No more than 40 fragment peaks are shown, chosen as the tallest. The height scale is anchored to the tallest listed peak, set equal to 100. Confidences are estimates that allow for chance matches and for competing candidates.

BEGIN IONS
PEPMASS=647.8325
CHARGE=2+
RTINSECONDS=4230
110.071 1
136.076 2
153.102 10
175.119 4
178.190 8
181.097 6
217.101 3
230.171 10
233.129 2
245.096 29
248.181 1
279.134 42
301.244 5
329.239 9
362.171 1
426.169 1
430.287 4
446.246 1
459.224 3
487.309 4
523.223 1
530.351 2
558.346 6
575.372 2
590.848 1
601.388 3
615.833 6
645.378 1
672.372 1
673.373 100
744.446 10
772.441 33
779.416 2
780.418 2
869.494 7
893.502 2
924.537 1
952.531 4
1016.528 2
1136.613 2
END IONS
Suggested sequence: [TMT6plex]-VTGADVPM[Oxidation]PY
Reliability: near certain, 99%
Calculated monoisotopic mass: 1293.6478 Da; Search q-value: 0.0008; Species: Homo sapiens; Observed mass: 1293.650 Da; Specificity: one end was not made by the enzyme
What each peak is: b5 (673.373), y2 (279.134), b6 (772.441), internal PM[Oxidation] (245.096), whole tag (230.171), a6 (744.446), b1 (329.239), b7 (869.494), b4 (558.346), prec-CH4SO(2+) (615.833), a1 (301.244), b8-CH4SO (952.531), b3 (487.309), b2 (430.287), internal PM[Oxidation]-CO (217.101), y4-CH4SO (459.224), a4 (530.351), b8 (1016.528), immonium Y (136.076), y4 (523.223), a5 (645.378), y3-CH4SO (362.171), y3 (426.169)

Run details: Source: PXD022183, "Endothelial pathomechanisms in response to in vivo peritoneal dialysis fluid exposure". Sample source (organism): Homo sapiens. Micro-dissected arteriolar rings lysed in urea/thiourea/CHAPS buffer, FASP tryptic digestion, TMT 10-plex labelling, pooled, high-pH reverse-phase offline fractionation, low-pH nano-LC-MS/MS with data-dependent top-15 HCD on Orbitrap. The sample was digested using trypsin. Fragmentation by HCD; spectra measured on Q Exactive.